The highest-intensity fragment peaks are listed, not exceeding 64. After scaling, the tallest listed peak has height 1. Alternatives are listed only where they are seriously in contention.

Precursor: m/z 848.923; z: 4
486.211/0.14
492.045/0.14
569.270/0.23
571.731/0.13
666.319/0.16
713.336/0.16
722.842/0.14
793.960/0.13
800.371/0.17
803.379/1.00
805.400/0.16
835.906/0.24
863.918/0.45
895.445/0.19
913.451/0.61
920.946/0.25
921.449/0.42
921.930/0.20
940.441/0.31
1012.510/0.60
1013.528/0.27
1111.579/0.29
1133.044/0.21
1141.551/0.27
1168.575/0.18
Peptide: YQGHVGASLVVGGVDLNGPQLYEVHPHGSYSR
Posterior probability: 90%
Calculated monoisotopic mass: 3391.6698 Da
Backbone bonds with an ion: 13 of 31
Measured neutral mass: 3391.663 Da
Fragment matches:
ion	m/z
y(5)	569.270
y(7)	803.379
y(8)	940.441
y(11)^2	666.319
y(12)^2	722.842
y(15)^2	863.918
y(16)^2	920.946
y(21)^2	1141.551
b(4)	486.211
b(7)	713.336
b(8)	800.371
b(9)	913.451
b(10)	1012.510
b(11)	1111.579
y(21)-NH3^2	1133.044
b(9)-H2O	895.445
b(23)-H2O^2	1168.575
y(16)^2 isotope	921.449

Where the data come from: The sample was sourced from Mus musculus. Digestion of the proteins employed trypsin. The instrument in this experiment was Orbitrap Exploris 480; ions were fragmented by HCD.